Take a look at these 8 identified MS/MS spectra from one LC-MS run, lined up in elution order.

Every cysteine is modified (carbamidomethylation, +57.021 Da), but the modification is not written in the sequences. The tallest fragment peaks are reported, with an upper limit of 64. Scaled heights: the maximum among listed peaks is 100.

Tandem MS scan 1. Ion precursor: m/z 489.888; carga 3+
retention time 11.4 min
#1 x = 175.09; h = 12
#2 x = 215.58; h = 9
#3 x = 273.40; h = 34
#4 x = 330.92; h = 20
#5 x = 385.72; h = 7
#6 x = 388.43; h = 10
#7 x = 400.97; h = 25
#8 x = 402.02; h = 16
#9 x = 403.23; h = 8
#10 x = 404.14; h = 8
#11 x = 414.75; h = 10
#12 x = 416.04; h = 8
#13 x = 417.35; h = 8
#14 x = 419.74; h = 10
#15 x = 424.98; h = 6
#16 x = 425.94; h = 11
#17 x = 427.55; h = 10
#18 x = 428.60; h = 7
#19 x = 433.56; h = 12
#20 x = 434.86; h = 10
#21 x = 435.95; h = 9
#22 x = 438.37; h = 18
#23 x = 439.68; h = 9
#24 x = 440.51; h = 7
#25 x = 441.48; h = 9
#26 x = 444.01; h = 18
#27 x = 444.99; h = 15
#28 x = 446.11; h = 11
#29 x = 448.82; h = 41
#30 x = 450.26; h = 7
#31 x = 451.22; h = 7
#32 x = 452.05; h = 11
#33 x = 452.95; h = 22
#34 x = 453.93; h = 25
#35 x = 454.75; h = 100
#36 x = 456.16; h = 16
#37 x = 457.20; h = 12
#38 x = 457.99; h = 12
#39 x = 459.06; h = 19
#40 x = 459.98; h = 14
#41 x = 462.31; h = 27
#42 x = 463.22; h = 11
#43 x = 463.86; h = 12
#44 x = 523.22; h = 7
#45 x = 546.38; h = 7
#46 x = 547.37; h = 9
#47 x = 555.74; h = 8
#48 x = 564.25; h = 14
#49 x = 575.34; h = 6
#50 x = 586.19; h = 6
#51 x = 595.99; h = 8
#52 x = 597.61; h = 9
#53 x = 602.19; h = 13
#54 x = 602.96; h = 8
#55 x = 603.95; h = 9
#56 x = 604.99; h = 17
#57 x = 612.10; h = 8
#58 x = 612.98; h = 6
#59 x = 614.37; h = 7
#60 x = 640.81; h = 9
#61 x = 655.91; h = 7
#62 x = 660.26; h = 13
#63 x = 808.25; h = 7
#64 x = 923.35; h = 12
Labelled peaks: 175.09 (y1) | 215.58 (y3²⁺) | 273.40 (y4²⁺) | 330.92 (y5²⁺) | 388.43 (y6²⁺) | 452.95 (y7²⁺) | 462.31 (b7²⁺) | 564.25 (b4) | 660.26 (y5) | 808.25 (b6) | 923.35 (b7)
Leading candidate: RYEDEDDDRVR
Posterior probability: 99%
Molecular formula: C58H90N20O25; Calculated monoisotopic mass: 1466.6386 Da; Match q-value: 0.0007

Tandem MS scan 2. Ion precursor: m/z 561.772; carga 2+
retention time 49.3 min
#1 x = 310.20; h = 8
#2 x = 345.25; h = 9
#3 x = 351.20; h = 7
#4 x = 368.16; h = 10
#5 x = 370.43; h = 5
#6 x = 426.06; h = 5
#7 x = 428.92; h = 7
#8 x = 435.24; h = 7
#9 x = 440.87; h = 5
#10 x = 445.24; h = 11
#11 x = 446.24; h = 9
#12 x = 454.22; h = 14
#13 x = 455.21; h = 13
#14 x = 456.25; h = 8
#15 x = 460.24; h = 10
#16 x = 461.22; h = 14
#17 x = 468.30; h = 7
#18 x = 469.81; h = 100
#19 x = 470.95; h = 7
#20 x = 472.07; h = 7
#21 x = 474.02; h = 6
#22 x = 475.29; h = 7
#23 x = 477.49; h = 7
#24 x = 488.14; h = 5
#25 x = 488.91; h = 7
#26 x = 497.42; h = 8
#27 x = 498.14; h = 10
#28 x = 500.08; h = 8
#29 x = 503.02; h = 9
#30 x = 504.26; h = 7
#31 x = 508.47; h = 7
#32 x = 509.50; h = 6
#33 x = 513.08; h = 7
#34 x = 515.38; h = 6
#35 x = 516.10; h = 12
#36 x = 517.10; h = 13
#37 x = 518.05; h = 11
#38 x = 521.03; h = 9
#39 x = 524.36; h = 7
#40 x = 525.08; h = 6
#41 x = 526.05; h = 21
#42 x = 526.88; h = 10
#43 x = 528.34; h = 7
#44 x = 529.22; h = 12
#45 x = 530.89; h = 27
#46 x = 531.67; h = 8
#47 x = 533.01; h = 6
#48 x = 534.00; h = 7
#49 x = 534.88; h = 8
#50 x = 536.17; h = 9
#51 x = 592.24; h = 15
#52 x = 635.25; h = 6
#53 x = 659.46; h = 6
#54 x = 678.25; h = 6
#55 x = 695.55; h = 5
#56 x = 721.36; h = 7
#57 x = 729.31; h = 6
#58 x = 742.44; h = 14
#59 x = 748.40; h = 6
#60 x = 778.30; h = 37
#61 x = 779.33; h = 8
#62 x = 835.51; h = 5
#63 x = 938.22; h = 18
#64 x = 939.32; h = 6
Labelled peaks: 345.25 (b3) | 445.24 (y4) | 469.81 (y8²⁺) | 513.08 (b5-H2O) | 592.24 (y5) | 678.25 (b6) | 721.36 (y6) | 778.30 (y7) | 779.33 (y7 isotope) | 938.22 (y8) | 939.32 (y8 isotope)
Leading candidate: ALCGEFNGVR
Posterior probability: 99%
Molecular formula: C47H75N15O15S; Calculated monoisotopic mass: 1121.5288 Da; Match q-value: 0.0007

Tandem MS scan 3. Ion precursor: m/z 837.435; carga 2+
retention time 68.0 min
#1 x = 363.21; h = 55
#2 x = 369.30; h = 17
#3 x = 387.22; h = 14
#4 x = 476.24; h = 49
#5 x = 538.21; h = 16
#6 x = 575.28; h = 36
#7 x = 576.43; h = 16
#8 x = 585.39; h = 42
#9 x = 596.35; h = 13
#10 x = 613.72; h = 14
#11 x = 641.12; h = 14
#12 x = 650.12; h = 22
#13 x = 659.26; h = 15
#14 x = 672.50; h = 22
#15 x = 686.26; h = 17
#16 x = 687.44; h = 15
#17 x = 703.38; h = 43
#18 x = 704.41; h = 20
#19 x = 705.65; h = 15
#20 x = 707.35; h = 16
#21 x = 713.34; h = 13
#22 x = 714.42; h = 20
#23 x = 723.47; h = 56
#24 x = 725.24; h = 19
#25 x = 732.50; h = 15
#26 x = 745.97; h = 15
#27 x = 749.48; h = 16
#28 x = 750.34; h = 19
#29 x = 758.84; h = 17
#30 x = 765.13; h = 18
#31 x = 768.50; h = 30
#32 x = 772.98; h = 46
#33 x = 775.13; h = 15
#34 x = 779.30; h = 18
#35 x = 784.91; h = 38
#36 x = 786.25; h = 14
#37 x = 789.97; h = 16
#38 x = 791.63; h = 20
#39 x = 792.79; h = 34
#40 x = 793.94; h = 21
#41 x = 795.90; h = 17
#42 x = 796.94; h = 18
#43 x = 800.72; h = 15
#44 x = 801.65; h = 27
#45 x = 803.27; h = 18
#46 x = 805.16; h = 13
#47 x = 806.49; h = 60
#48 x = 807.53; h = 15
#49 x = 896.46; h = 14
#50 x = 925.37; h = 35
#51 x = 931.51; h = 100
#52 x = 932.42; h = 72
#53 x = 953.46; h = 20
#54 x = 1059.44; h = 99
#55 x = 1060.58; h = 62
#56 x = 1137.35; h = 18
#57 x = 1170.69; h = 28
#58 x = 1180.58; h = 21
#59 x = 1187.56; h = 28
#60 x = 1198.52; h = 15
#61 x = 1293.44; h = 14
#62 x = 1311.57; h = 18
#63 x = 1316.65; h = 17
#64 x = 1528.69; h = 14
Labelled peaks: 363.21 (y3) | 476.24 (y4) | 575.28 (y5) | 576.43 (y5 isotope) | 703.38 (y6) | 704.41 (y6 isotope) | 723.47 (y12²⁺) | 725.24 (b6-H2O) | 772.98 (y13²⁺) | 931.51 (y8) | 932.42 (y8 isotope) | 953.46 (b8-H2O) | 1059.44 (y9) | 1060.58 (y9 isotope) | 1180.58 (b10-H2O) | 1187.56 (y10) | 1198.52 (b10) | 1311.57 (b11) | 1316.65 (y11)
Leading candidate: EVEEQKVEQVLSEK
Posterior probability: 99%
Molecular formula: C71H120N18O28; Calculated monoisotopic mass: 1672.8519 Da; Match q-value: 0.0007

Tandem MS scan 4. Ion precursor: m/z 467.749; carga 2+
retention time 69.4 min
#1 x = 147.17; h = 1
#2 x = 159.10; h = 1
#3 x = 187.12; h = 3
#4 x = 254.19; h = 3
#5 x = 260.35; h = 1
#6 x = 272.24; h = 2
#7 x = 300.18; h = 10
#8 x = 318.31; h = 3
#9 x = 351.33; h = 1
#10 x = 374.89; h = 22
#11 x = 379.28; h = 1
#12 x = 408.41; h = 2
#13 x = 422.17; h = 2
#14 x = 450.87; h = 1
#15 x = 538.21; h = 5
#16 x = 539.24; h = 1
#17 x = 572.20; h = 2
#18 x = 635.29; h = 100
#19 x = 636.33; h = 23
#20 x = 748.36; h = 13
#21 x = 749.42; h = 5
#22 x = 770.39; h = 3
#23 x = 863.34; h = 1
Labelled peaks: 147.17 (y1) | 159.10 (a2) | 187.12 (b2) | 272.24 (a3) | 300.18 (b3) | 318.31 (y5²⁺) | 374.89 (y6²⁺) | 635.29 (y5) | 636.33 (y5 isotope) | 748.36 (y6) | 749.42 (y6 isotope) | 770.39 (b7-H2O)
Leading candidate: SVLMEDLK
Posterior probability: 99%
Molecular formula: C40H71N9O14S; Calculated monoisotopic mass: 933.4841 Da; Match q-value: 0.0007

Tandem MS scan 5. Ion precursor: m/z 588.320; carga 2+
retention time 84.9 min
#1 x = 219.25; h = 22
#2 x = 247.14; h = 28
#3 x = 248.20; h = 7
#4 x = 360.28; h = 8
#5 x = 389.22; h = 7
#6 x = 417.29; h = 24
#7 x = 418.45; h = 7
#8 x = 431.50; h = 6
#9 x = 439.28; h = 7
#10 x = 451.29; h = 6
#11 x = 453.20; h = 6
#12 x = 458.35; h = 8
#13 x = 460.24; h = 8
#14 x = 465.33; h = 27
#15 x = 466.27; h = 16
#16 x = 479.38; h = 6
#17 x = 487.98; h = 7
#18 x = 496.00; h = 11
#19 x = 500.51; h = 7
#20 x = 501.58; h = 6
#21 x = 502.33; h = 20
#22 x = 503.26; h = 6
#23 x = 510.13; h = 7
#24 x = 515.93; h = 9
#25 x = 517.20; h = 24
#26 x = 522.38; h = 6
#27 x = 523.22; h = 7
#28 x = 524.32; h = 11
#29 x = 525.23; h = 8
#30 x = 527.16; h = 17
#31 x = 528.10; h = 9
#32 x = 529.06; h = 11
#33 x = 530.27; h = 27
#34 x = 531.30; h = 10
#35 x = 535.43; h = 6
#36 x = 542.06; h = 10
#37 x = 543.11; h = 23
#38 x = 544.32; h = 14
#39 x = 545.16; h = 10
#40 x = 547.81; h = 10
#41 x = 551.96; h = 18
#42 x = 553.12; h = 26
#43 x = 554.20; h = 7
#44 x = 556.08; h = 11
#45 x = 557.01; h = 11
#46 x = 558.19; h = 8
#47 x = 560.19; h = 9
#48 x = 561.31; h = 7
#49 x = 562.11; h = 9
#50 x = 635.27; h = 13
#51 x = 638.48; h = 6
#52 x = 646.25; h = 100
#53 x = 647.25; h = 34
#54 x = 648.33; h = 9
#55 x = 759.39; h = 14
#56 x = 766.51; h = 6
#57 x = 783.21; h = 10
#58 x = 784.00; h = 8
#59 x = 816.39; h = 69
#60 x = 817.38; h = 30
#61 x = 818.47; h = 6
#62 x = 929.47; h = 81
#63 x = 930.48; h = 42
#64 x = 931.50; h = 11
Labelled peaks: 219.25 (a2) | 247.14 (b2) | 360.28 (b3) | 389.22 (a4) | 417.29 (b4) | 418.45 (b4 isotope) | 465.33 (y9²⁺) | 502.33 (a5) | 530.27 (b5) | 531.30 (b5 isotope) | 646.25 (y6) | 647.25 (y6 isotope) | 759.39 (y7) | 816.39 (y8) | 817.38 (y8 isotope) | 929.47 (y9) | 930.48 (y9 isotope)
Leading candidate: FVIGLPDSAEK
Posterior probability: 90%
Molecular formula: C54H86N12O17; Calculated monoisotopic mass: 1174.6234 Da; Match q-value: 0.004

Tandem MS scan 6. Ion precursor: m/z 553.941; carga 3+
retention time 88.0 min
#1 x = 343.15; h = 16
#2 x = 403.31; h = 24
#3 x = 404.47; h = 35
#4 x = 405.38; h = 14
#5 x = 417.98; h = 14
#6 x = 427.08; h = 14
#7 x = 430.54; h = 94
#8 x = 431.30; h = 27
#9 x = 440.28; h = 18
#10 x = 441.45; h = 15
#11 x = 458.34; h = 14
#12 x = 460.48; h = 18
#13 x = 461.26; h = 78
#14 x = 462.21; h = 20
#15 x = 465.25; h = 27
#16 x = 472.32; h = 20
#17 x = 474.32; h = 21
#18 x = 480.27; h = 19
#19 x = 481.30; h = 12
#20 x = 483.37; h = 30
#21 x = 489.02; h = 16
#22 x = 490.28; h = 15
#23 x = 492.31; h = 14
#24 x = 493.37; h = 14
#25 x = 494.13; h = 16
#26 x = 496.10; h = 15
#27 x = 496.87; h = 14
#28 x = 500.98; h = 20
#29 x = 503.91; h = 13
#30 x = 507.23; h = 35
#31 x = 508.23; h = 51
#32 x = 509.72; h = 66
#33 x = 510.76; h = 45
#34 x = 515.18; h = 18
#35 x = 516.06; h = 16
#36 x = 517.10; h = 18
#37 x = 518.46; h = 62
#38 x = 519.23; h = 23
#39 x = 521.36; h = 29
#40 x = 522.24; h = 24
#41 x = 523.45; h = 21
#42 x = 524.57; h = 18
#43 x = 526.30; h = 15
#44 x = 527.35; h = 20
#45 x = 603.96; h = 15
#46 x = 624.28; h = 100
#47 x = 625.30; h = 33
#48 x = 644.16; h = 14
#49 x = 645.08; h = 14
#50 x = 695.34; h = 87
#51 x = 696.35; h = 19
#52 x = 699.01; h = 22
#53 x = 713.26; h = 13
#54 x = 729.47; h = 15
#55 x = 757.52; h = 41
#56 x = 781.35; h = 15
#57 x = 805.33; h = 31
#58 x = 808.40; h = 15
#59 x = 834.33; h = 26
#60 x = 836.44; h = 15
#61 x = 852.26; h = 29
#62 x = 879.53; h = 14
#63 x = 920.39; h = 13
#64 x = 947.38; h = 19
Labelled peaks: 404.47 (y8²⁺ or y4) | 440.28 (y9²⁺) | 461.26 (y5) | 462.21 (y5 isotope) | 483.37 (b9²⁺) | 509.72 (b10-H2O²⁺) | 515.18 (b5-H2O) | 624.28 (y6) | 625.30 (y6 isotope) | 695.34 (y7) | 696.35 (y7 isotope) | 757.52 (b15²⁺) | 781.35 (b7) | 808.40 (y8) | 834.33 (b8-H2O) | 852.26 (b8) | 879.53 (y9) | 947.38 (b9-H2O)
Leading candidate: EATACTFALAYGSAVK
Posterior probability: 90%
Molecular formula: C73H114N18O24S; Calculated monoisotopic mass: 1658.7974 Da; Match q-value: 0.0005

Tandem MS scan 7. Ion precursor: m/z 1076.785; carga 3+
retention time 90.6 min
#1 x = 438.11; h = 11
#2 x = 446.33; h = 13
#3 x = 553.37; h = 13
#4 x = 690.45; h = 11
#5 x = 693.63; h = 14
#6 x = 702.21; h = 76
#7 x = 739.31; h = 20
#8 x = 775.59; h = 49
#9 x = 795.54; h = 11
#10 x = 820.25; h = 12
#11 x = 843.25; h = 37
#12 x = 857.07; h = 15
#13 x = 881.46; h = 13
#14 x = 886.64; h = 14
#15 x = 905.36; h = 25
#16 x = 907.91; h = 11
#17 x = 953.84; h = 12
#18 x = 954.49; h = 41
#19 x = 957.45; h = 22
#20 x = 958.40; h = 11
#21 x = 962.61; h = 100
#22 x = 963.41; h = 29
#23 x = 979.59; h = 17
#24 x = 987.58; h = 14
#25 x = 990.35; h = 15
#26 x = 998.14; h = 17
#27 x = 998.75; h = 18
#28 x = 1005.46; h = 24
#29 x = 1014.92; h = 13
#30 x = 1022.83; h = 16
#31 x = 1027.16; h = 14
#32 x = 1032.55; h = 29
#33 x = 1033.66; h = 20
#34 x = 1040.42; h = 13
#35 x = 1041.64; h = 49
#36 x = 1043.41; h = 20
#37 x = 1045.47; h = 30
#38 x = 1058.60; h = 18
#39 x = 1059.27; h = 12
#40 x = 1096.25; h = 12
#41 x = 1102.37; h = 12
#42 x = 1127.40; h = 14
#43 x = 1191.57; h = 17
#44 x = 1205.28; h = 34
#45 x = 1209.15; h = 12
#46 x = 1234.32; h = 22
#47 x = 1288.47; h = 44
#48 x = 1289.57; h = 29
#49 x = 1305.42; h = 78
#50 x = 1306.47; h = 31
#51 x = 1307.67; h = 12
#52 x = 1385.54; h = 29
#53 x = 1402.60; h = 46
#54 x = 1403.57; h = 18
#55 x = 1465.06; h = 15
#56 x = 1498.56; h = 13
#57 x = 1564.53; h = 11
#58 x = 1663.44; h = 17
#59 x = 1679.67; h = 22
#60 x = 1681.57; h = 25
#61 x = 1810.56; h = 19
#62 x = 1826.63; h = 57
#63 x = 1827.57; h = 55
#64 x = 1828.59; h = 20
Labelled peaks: 702.21 (b14²⁺) | 775.59 (y13²⁺) | 820.25 (b8) | 843.25 (y7) | 857.07 (y14²⁺) | 957.45 (y8) | 958.40 (y8 isotope) | 962.61 (y16²⁺ or b18²⁺) | 998.14 (y17²⁺) | 1127.40 (b21-H2O²⁺) | 1191.57 (y10) | 1205.28 (y21²⁺) | 1234.32 (b12) | 1288.47 (b13-NH3 or y11-NH3) | 1305.42 (y11 or b13) | 1385.54 (y12-NH3 or b14-NH3) | 1402.60 (y12) | 1403.57 (y12 isotope) | 1498.56 (b15-H2O) | 1679.67 (b16) | 1826.63 (y15 or b17)
Leading candidate: DGAM[Oxidation]NVTDNQDGAPNYFPNSFNGPQECPR
Posterior probability: 90%
Molecular formula: C134H194N40O50S2; Calculated monoisotopic mass: 3227.3309 Da; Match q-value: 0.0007

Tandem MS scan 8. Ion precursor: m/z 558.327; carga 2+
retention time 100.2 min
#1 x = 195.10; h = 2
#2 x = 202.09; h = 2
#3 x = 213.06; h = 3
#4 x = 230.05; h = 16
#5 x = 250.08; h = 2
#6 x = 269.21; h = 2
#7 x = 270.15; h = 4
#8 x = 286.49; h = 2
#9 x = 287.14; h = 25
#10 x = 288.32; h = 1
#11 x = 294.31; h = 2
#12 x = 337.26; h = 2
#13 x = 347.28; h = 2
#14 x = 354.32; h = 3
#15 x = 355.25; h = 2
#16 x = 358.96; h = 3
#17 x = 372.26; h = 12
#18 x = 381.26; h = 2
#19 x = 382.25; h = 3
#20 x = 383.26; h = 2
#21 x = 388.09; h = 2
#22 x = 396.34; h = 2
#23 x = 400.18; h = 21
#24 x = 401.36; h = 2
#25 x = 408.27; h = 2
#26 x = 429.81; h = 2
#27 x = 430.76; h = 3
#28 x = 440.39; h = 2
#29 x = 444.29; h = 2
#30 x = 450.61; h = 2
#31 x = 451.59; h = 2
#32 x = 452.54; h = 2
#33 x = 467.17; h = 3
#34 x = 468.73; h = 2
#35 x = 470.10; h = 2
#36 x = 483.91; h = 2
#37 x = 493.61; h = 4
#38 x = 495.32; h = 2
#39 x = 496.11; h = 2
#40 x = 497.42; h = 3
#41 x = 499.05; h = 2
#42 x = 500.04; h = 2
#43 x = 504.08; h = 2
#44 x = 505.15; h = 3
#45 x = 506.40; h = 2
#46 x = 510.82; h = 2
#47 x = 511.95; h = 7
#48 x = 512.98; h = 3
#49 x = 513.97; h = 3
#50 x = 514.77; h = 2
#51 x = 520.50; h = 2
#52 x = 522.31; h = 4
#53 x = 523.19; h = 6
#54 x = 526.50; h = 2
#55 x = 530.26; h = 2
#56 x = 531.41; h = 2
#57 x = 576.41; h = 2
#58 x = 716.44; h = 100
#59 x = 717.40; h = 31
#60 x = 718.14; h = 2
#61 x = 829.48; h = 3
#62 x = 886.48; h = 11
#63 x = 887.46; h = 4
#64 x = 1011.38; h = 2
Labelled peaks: 213.06 (b2-NH3) | 230.05 (b2) | 270.15 (b3-NH3) | 287.14 (b3) | 294.31 (y2) | 358.96 (y6²⁺) | 372.26 (a4) | 382.25 (b4-H2O) | 400.18 (b4) | 401.36 (b4 isotope) | 716.44 (y6) | 717.40 (y6 isotope) | 829.48 (y7) | 886.48 (y8) | 887.46 (y8 isotope)
Leading candidate: NDGLPIVIFK
Posterior probability: 99%
Molecular formula: C53H86N12O14; Calculated monoisotopic mass: 1114.6386 Da; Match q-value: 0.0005

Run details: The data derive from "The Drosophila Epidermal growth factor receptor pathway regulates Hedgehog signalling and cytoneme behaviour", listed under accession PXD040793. The sample derives from Drosophila melanogaster. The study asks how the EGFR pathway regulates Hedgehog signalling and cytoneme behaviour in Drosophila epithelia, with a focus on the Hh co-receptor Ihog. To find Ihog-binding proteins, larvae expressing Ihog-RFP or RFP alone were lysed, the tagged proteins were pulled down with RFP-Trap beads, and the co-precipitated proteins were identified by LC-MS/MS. Larvae expressing UAS-Ihog-RFP or UAS-RFP (act-Gal4, Gal80ts, 18 h); RFP-Trap agarose immunoprecipitation; single SDS-PAGE gel slice, in-gel trypsin digestion; nanoLC C18 150 min gradient; LTQ-Orbitrap Velos DDA top20 CID. The sample: material: whole larvae; genotype: act-Gal4, Gal80ts > UAS-Ihog-RFP; treatment: RFP-Trap pull-down of Ihog-RFP; time: 18 h transgene expression; extract: RFP-Trap immunoprecipitate. Protease for the digest: trypsin. Fragmentation by CID; spectra measured on LTQ Orbitrap Velos. The fragment scans are low resolution (about ±0.5 m/z).